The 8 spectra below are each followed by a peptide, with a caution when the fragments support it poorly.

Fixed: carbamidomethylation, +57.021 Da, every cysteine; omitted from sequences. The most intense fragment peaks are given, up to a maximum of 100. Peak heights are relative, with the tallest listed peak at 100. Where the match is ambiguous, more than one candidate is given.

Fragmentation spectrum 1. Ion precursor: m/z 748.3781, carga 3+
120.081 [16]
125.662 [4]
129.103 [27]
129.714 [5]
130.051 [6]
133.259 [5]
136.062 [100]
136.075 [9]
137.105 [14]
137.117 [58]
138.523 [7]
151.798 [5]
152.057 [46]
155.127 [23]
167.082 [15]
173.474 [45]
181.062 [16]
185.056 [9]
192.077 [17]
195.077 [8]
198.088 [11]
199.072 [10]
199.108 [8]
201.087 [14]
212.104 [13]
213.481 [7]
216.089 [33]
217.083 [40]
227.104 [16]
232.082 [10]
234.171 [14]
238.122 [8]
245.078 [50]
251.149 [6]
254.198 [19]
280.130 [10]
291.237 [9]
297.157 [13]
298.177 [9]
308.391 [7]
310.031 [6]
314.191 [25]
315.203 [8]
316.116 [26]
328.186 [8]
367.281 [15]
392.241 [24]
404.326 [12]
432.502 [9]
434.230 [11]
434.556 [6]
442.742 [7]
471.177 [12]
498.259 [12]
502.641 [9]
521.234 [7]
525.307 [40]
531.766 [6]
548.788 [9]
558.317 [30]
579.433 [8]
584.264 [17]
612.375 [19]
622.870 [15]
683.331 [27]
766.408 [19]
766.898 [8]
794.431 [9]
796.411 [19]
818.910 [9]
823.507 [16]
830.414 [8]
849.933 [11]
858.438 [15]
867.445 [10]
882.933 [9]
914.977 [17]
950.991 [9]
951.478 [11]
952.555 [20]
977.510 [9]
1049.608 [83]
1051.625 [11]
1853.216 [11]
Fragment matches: 155.127 -> y1; 254.198 -> y2; 367.281 -> y3; 579.433 -> y5; 823.507 -> y7; 952.555 -> y8; 1049.608 -> y9; 525.307 -> y9++; 794.431 -> y14++; 234.171 -> b2; 392.241 -> b4; 137.117 -> y1-H2O; 558.317 -> b6-H3PO4; 328.186 -> b7-H3PO4++; 867.445 -> b9-H3PO4; 434.230 -> b9-H3PO4++; 498.259 -> b10-H3PO4++; 548.788 -> b11-H3PO4++; 471.177 -> internal PEED; 584.264 -> internal PEEDL; 683.331 -> internal PEEDLV
Sequences that fit:
1. K(+8.01)PSAPS(+79.97)PPDQTPEEDLVIVK(+8.01) [95%]
Bond coverage: 10 of 19 | Measured neutral mass: 2242.112 Da | Order not fixed by the main ion series: K1-P2, S3-A4, P5-S6, P7-T11, E14-D15, L16-V17

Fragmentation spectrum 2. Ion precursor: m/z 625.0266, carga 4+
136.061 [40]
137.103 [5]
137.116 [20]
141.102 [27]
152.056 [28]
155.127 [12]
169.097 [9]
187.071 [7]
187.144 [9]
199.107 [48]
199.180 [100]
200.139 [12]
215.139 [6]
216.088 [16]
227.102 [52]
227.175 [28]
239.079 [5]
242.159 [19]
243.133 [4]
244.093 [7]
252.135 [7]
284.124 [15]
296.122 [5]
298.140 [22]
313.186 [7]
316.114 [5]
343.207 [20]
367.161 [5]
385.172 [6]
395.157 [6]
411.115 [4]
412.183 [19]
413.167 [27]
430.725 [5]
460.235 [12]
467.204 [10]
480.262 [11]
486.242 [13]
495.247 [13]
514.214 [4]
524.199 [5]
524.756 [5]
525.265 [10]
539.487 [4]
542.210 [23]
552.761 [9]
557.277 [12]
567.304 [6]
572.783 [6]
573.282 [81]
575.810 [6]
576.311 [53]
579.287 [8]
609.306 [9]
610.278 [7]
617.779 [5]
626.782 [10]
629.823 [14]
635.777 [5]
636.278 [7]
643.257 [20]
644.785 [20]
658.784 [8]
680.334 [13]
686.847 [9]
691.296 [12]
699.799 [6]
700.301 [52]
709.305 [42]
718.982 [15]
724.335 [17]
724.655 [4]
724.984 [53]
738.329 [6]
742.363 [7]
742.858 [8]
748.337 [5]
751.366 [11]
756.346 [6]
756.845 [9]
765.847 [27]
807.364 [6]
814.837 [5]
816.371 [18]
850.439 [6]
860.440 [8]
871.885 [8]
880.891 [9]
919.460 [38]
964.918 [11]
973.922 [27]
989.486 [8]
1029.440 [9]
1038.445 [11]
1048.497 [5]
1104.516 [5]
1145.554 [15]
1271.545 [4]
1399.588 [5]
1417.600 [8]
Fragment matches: 155.127 -> y1; 242.159 -> y2; 343.207 -> y3; 480.262 -> y4; 609.306 -> y5; 724.335 -> y6; 860.440 -> y7; 430.725 -> y7++; 989.486 -> y8; 495.247 -> y8++; 1104.516 -> y9; 552.761 -> y9++; 610.278 -> y10++; 814.837 -> y13++; 227.175 -> b2; 137.116 -> y1-H2O; 486.242 -> y8-H2O++; 644.785 -> y11-H3PO4++; 1417.600 -> y12-H3PO4; 709.305 -> y12-H3PO4++; 765.847 -> y13-H3PO4++; 816.371 -> y14-H3PO4++; 880.891 -> y15-H3PO4++; 973.922 -> y17-H3PO4++; 1038.445 -> y18-H3PO4++; 199.180 -> a2; 284.124 -> internal PEG; 316.114 -> internal EGE; 413.167 -> internal PEGE; 542.210 -> internal PEGEE; 643.257 -> internal PEGEET
Sequences that fit:
1. LLPEGEETLES(+79.97)DDEK(+8.01)DEHTSK(+8.01) [99%]
Bond coverage: 12 of 20 | Measured neutral mass: 2496.077 Da | Order not fixed by the main ion series: P3-T8, L9-S11

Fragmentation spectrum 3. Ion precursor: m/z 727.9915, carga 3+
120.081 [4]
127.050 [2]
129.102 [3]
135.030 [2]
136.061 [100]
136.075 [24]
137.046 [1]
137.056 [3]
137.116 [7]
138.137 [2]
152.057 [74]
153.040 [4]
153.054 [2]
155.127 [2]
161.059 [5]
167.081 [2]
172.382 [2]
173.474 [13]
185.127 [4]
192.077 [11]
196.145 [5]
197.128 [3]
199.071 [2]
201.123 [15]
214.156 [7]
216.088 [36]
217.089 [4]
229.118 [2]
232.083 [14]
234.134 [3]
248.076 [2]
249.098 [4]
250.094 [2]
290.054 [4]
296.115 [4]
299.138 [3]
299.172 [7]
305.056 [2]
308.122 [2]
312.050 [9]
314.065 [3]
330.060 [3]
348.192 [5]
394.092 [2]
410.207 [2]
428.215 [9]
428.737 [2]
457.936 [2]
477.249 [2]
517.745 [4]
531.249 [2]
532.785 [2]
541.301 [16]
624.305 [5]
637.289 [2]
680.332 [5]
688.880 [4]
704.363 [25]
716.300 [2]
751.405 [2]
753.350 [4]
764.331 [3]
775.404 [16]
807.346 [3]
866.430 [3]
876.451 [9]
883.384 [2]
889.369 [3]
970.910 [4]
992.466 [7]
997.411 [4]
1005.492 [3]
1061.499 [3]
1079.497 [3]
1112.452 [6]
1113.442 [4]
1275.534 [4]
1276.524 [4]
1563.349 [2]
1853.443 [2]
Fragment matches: 185.127 -> y1; 299.172 -> y2; 428.215 -> y3; 541.301 -> y4; 704.363 -> y5; 775.404 -> y6; 876.451 -> y7; 1005.492 -> y8; 716.300 -> y12++; 229.118 -> b2; 751.405 -> b6; 866.430 -> b7; 410.207 -> y3-H2O; 992.466 -> b9-H3PO4; 1079.497 -> b10-H3PO4; 201.123 -> a2; 348.192 -> internal AYL; 136.075 -> Imm-Y
Sequences that fit:
1. DILR(+10.01)NEDS(+79.97)GSETAYLENR(+10.01) [80%]
2. DILR(+10.01)NEDSGS(+79.97)ETAYLENR(+10.01) [15%]
The doubt is over which residue is modified.
Measured neutral mass: 2180.953 Da

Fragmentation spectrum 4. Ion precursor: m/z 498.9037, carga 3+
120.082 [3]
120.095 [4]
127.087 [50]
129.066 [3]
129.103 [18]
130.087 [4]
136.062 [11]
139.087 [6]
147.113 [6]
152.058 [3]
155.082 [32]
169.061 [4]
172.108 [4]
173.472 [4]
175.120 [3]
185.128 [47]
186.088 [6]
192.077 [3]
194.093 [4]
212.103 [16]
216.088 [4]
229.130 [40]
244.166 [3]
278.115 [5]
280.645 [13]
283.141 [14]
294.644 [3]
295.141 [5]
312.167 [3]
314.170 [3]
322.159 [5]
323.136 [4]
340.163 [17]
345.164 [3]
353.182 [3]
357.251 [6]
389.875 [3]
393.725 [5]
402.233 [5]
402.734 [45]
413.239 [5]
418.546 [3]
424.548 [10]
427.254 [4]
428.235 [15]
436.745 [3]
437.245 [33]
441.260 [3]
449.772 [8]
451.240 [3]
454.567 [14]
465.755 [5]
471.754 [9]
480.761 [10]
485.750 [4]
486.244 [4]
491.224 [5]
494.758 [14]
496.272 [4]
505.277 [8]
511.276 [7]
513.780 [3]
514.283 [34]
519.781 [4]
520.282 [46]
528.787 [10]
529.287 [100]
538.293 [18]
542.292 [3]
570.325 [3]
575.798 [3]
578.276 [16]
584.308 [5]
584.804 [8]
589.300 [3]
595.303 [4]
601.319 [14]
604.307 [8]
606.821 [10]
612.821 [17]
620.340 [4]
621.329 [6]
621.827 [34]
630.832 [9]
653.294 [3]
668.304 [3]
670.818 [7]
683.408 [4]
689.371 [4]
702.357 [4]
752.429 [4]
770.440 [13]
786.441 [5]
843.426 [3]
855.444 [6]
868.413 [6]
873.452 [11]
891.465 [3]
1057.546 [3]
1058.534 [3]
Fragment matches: 185.128 -> y1; 413.239 -> y3; 402.734 -> y6++; 578.276 -> y9++; 670.818 -> y11++; 155.082 -> b2; 212.103 -> b3; 340.163 -> b4; 393.725 -> y6-H2O++; 437.245 -> y7-H3PO4++; 480.761 -> y8-H3PO4++; 529.287 -> y9-H3PO4++; 621.827 -> y11-H3PO4++; 194.093 -> b3-H2O; 323.136 -> b4-NH3; 127.087 -> a2; 312.167 -> a4; 186.088 -> internal GQ; 283.141 -> internal PGQ; 620.340 -> internal PQR(+10.01)LD
Sequences that fit:
1. GPGQPSS(+79.97)PQR(+10.01)LDR(+10.01) [98%]
Bond coverage: 6 of 12 | Measured neutral mass: 1493.689 Da | Order not fixed by the main ion series: G1-P2, P5-S7, P8-R10, L11-D12

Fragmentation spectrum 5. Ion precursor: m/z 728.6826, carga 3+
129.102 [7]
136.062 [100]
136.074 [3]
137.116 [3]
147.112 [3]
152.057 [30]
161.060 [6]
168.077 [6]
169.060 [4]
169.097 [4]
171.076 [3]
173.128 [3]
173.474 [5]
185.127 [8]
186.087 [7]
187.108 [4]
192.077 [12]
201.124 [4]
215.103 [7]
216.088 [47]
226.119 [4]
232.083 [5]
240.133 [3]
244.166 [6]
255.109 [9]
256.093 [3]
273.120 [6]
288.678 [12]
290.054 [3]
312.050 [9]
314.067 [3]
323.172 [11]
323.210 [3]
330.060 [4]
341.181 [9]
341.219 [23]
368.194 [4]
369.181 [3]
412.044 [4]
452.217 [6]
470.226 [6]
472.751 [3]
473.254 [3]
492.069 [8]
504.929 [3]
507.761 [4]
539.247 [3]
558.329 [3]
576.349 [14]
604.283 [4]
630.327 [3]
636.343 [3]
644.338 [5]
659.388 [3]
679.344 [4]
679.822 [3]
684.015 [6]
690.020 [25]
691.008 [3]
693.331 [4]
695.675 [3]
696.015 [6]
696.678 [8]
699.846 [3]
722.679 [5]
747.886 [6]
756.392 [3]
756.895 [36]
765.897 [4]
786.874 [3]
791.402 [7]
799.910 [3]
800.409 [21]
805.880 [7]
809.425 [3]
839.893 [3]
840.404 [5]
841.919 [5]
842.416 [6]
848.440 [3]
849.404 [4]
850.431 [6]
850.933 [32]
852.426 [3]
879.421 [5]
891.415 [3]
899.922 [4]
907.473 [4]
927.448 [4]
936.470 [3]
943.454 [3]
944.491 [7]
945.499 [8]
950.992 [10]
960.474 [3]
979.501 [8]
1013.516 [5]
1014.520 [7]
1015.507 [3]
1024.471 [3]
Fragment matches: 185.127 -> y1; 576.349 -> y4; 288.678 -> y4++; 943.454 -> y7; 693.331 -> y11++; 805.880 -> y13++; 849.404 -> y14++; 899.922 -> y15++; 186.087 -> b2; 273.120 -> b3; 659.388 -> y5-H3PO4; 644.338 -> y11-H3PO4++; 756.895 -> y13-H3PO4++; 800.409 -> y14-H3PO4++; 840.404 -> y14-H2O++; 850.933 -> y15-H3PO4++; 891.415 -> y15-NH3++; 907.473 -> y16-H3PO4++; 950.992 -> y17-H3PO4++; 979.501 -> y18-H3PO4++; 168.077 -> b2-H2O; 169.060 -> b2-NH3; 255.109 -> b3-H2O; 256.093 -> b3-NH3; 368.194 -> b4-H2O; 369.181 -> b4-NH3; 470.226 -> b5-NH3; 852.426 -> b9-H2O; 696.015 -> precursor-H3PO4+++; 722.679 -> precursor-H2O+++
Sequences that fit:
1. QGSITSPQANEQSVT(+79.97)PQR(+10.01)R(+10.01) [80%]
2. QGSITSPQANEQS(+79.97)VTPQR(+10.01)R(+10.01) [15%]
The doubt is over which residue is modified.
Measured neutral mass: 2183.026 Da

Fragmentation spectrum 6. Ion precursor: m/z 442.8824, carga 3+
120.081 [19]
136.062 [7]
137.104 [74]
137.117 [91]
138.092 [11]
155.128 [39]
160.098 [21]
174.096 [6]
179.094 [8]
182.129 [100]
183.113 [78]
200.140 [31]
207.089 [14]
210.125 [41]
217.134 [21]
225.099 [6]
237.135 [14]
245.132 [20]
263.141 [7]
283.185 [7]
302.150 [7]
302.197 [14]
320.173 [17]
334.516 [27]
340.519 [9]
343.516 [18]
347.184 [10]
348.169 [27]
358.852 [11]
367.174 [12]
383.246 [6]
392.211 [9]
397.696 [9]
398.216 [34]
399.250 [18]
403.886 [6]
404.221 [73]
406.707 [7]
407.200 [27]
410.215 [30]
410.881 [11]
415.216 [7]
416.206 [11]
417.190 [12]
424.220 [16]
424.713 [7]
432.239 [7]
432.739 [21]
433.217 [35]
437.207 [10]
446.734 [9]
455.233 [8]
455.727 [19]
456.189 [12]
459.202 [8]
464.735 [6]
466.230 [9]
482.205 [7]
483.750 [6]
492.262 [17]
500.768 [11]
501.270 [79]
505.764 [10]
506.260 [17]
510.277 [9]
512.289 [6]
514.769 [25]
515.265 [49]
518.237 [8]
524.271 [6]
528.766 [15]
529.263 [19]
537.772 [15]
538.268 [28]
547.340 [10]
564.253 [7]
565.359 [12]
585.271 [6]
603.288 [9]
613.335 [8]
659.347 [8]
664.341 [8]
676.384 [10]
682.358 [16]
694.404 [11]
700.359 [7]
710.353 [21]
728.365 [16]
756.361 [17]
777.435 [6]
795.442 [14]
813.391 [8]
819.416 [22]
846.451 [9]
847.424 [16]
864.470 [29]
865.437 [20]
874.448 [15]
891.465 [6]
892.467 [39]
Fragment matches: 155.128 -> y1; 302.197 -> y2; 399.250 -> y3; 565.359 -> y4; 283.185 -> y4++; 694.404 -> y5; 367.174 -> y8+++; 137.117 -> y1-H2O; 777.435 -> y6-H2O; 864.470 -> y7-H3PO4; 432.739 -> y7-H3PO4++; 501.270 -> y8-H3PO4++; 210.125 -> b2-H2O; 347.184 -> b3-H2O; 348.169 -> b3-NH3; 174.096 -> b3-H2O++; 456.189 -> b7-NH3++; 537.772 -> b9-H3PO4++; 200.140 -> a2; 437.207 -> precursor-NH3+++; 120.081 -> Imm-F
Sequences that fit:
1. QVHS(+79.97)TER(+10.01)PFK(+8.01) [95%]
2. QVHST(+79.97)ER(+10.01)PFK(+8.01) [5%]
The doubt is over which residue is modified.
Bond coverage: 6 of 9 | Measured neutral mass: 1325.625 Da | Order not fixed by the main ion series: Q1-V2, H3-T5

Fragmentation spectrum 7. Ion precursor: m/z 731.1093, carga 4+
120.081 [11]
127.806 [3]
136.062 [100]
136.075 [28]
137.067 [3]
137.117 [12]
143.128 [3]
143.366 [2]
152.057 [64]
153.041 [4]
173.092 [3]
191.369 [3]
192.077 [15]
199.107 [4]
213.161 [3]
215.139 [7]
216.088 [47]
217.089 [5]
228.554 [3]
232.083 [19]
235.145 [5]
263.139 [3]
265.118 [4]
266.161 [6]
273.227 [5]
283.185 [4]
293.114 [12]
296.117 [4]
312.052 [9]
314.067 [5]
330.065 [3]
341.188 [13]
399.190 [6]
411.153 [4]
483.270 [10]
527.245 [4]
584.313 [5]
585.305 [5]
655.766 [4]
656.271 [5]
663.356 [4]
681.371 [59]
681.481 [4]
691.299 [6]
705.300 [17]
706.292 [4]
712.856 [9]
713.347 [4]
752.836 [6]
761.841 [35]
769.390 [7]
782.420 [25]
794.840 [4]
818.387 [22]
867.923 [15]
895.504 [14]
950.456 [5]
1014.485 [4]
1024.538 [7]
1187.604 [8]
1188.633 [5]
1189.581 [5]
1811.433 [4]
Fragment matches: 283.185 -> y2; 483.270 -> y4; 584.313 -> y5; 681.371 -> y6; 341.188 -> y6++; 782.420 -> y7; 895.504 -> y8; 1024.538 -> y9; 1187.604 -> y10; 273.227 -> b2; 137.117 -> b2++; 655.766 -> b11++; 705.300 -> b12++; 761.841 -> b13++; 818.387 -> b14++; 867.923 -> b15++; 266.161 -> y2-NH3; 663.356 -> y6-H2O; 585.305 -> y10-H2O++; 712.856 -> b13-H3PO4++; 752.836 -> b13-H2O++; 769.390 -> b14-H3PO4++; 173.092 -> internal TA; 199.107 -> internal TP; 213.161 -> internal VL; 215.139 -> internal LT; 235.145 -> internal VY-CO; 263.139 -> internal VY; 265.118 -> internal YE-CO; 293.114 -> internal YE; 399.190 -> internal PTAE; 527.245 -> internal PTAEQ; 136.075 -> Imm-Y; 656.271 -> b11++ iso1; 713.347 -> b13-H3PO4++ iso1
Sequences that fit:
1. K(+8.01)K(+8.01)PEDS(+79.97)PSDDDVLIVYELTPTAEQK(+8.01) [80%]
2. K(+8.01)K(+8.01)PEDSPS(+79.97)DDDVLIVYELTPTAEQK(+8.01) [15%]
The doubt is over which residue is modified.
Measured neutral mass: 2920.408 Da

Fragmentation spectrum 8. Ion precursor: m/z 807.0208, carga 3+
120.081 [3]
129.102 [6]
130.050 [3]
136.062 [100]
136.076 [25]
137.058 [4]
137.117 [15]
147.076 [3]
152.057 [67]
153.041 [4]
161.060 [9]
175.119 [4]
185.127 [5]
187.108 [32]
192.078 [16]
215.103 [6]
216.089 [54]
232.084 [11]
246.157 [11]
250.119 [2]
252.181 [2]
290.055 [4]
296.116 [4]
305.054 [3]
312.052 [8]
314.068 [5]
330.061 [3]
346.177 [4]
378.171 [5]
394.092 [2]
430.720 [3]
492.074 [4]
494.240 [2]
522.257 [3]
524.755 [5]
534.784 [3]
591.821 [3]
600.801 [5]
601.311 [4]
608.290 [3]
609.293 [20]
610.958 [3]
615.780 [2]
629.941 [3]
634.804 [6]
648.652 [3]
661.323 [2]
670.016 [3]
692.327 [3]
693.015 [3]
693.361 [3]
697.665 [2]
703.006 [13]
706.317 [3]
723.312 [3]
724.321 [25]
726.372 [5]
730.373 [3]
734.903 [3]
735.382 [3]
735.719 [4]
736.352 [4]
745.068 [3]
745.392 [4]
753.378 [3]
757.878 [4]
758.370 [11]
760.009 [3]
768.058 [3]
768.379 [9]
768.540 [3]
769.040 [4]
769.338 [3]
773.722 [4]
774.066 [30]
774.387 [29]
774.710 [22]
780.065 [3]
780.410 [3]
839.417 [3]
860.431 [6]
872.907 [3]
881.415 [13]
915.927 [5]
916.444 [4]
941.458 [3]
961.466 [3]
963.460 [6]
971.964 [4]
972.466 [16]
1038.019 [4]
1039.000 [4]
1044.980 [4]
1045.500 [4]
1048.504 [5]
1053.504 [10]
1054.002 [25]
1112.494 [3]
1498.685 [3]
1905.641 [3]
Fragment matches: 185.127 -> y1; 522.257 -> y4; 609.293 -> y5; 724.321 -> y6; 860.431 -> y7; 430.720 -> y7++; 961.466 -> y8; 1048.504 -> y9; 524.755 -> y9++; 634.804 -> y11++; 692.327 -> y12++; 1498.685 -> y13; 881.415 -> y15++; 215.103 -> b2; 378.171 -> b3; 706.317 -> y6-H2O; 872.907 -> y15-NH3++; 915.927 -> y16-H3PO4++; 972.466 -> y17-H3PO4++; 1054.002 -> y18-H3PO4++; 1053.504 -> b9-H3PO4; 187.108 -> a2; 774.387 -> precursor-H3PO4+++; 136.076 -> Imm-Y; 774.710 -> precursor-H3PO4+++ iso1; 916.444 -> y16-H3PO4++ iso1
Sequences that fit:
1. DVYLS(+79.97)PR(+10.01)DDGYSTK(+8.01)DSYSSR(+10.01) [99%]
Bond coverage: 13 of 19 | Measured neutral mass: 2418.041 Da | Order not fixed by the main ion series: D1-V2, L4-S5, P6-R7, G10-Y11, Y17-S19

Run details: The sample under study is from Homo sapiens. The spectra were recorded on Orbitrap Fusion.